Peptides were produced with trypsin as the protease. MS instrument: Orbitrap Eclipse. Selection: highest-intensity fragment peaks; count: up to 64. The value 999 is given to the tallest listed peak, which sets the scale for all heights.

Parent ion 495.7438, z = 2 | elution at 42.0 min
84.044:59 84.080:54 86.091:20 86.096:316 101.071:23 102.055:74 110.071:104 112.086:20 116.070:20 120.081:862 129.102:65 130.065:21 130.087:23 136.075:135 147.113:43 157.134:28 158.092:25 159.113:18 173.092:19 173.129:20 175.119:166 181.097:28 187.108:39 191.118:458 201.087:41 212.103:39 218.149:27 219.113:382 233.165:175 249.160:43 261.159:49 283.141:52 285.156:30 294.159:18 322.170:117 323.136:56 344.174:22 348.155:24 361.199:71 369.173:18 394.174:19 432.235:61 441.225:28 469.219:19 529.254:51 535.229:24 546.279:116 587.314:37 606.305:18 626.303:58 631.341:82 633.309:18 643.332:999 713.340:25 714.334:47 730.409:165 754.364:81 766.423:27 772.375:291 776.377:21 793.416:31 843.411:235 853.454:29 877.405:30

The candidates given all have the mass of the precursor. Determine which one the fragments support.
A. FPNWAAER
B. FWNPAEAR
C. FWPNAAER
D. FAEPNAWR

FAEPNAWR, labeled D.

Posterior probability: 99%
Annotation: Imm-E-18 84.04; Imm-E 102.06; Imm-R-17 112.09; Imm-F 120.08; y1-17 158.09; int(AE-28) 173.09; y1 175.12; a2 191.12; int(AE) 201.09; int(PN) 212.10; b2 219.11; int(PNA) 283.14; y5^2+ 322.17; y2-17 344.17; b3 348.16; y2 361.20; y3 432.24; int(PNAW) 469.22; y4-17 529.25; y4 546.28; y5-17 626.30; y5 643.33; y6-18 754.36; y6 772.38; y7 843.41